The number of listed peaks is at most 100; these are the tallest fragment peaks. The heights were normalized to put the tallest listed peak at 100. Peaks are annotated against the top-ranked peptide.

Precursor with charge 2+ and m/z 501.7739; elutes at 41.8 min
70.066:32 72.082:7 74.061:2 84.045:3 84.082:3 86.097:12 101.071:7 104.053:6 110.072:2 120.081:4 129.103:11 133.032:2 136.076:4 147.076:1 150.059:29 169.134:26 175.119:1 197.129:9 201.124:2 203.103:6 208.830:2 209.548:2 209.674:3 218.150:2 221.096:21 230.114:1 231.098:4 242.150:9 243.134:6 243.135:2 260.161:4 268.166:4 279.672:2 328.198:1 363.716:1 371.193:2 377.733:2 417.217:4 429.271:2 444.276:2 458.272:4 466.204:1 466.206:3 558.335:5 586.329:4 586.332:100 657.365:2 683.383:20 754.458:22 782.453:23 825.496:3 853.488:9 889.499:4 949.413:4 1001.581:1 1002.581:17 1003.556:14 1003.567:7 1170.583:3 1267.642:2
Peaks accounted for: Imm-P (70.07) | Imm-V (72.08) | a1 (74.06) | Imm-Q-NH3 (84.05) | Imm-Q (101.07) | Imm-M (104.05) | y1 (150.06) | int PV-CO (169.13) | int PV (197.13) | int TV (201.12) | y2 (221.10) | int PVA (268.17) | y4 (417.22) | b4 (458.27) | a5 (558.34) | b5 (586.33) | b6 (683.38) | a7 (754.46) | b7 (782.45) | a8 (825.50) | b8 (853.49)
Putative peptide: TRTVQPVAM
How sure: very high, 99%
Formula: C42H75N13O13S
Precursor mass error: +0.4 ppm
Bond coverage: 5 of 8
Source protein: Catenin delta-1 (CTNND1, O60716)
Location: 150-158
Organism: Homo sapiens
Observed mass: 1001.533 Da
Order taken from the database: T1-V4

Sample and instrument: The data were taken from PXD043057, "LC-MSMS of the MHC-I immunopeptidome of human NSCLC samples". Derived from Homo sapiens. The sample: material: lung tumor tissue; clinical group: non-small cell lung carcinoma; extract: MHC class I immunoprecipitation (W6/32), eluted peptides. Digestion: none; peptides measured without protease treatment. The mass spectrometer used for acquisition was orbitrap.